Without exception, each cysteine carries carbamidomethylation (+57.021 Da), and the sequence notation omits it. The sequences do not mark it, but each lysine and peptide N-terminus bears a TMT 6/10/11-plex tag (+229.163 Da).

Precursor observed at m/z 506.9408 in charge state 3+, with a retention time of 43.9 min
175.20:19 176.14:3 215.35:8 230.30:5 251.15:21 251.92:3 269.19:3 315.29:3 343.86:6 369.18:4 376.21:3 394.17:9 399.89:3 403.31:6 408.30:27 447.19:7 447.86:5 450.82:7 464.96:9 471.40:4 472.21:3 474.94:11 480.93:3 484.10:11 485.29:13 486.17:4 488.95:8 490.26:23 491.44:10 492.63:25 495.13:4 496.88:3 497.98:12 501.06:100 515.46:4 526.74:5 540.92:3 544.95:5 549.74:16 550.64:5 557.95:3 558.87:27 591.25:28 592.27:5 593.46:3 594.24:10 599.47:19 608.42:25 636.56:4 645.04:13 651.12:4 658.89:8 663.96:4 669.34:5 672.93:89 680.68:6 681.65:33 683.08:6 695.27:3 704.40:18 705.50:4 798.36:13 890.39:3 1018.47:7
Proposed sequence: RDQGELTSVER (high, 99%)
Modified residues: only the fixed ones
Calculated mass: 1517.8001 Da
Error: +0.3 ppm
Matched intensity: 45%
Precursor neutral mass: 1517.801 Da
Residues whose order the peaks leave open: R1-D2, G4-E5
Identified fragments: y1+ (175.20), y3+ (403.31), y4+ (490.26), y5+ (591.25), y6+ (704.40), y8+ (890.39), y9+ (1018.47), b2++ (251.15), b3++ (315.29), b6++ (464.96), b7++ (515.46), b9++ (608.42), b10++ (672.93), b4-NH3+ (669.34), b8-H2O++ (549.74), b9-H2O++ (599.47), b5++ or y7-H2O++ (408.30), y4+ isotope (491.44), y5+ isotope (592.27), y6+ isotope (705.50)

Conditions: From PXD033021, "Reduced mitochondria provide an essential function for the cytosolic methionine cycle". The sample was taken from Paratrimastix pyriformis. Sample conditions: material: cells; tmt channels: differential centrifugation subcellular fractions (LOPIT). Digestion: trypsin. Fragmentation was carried out by CID, with Orbitrap Fusion as the instrument. Expect fragment mass errors of up to 0.5 m/z.